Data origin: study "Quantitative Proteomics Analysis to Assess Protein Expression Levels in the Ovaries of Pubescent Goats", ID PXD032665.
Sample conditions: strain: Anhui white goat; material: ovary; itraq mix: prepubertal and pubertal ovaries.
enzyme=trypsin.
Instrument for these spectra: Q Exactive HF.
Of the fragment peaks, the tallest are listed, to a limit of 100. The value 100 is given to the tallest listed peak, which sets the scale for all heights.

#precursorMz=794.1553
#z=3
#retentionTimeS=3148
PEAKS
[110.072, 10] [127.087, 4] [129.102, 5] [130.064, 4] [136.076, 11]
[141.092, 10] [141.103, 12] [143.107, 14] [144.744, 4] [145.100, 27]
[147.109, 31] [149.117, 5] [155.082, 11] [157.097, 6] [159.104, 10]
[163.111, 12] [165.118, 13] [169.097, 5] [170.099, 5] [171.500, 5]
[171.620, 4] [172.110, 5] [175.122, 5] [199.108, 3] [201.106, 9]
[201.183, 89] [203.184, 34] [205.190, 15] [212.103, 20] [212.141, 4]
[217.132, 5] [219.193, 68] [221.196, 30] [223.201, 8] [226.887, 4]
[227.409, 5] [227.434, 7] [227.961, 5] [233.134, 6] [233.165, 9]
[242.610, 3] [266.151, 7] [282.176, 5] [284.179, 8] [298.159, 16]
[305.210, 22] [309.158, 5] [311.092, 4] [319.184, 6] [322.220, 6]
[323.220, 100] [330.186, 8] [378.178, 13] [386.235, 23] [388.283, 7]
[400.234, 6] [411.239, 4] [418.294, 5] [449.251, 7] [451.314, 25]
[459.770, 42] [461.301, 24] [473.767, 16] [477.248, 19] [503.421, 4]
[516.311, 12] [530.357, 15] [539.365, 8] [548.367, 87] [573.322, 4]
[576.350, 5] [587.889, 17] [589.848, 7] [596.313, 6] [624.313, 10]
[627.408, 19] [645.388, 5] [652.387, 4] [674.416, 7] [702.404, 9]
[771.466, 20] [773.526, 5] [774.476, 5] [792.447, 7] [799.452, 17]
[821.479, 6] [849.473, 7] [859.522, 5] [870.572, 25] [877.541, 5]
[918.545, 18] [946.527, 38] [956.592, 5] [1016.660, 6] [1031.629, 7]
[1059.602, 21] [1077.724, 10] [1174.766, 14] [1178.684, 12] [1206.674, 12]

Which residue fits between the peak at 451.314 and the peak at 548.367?
The gap equals 97.053 and corresponds to proline (P), which has a residue mass of 97.053.

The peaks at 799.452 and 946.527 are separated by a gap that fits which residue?
Taking the difference yields 147.075, in agreement with phenylalanine (F), residue mass 147.068.

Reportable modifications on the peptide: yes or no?
Affirmative: an iTRAQ 8-plex tag on the N-terminus, an iTRAQ 8-plex tag on K12 and an iTRAQ 8-plex tag on K14.

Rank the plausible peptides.
(+304.21)-PGGPSVFIFPPK(+304.21)PK(+304.21)
Chance of being right: 99%

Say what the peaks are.
305.210 intact tag | 451.314 y1 | 516.311 b3 | 530.357 y2-H2O | 539.365 y4^2+ | 548.367 y2 | 587.889 y5^2+ | 771.466 a6 | 799.452 b6 | 946.527 b7 | 1059.602 b8 | 1077.724 y4 | 1174.766 y5 | 1178.684 a9 | 1206.674 b9

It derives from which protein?
Ig-like domain-containing protein (A0A452F074), residues 126 to 139 (shared; other genes: 3).

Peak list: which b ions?
b3, b6, b7, b8 and b9.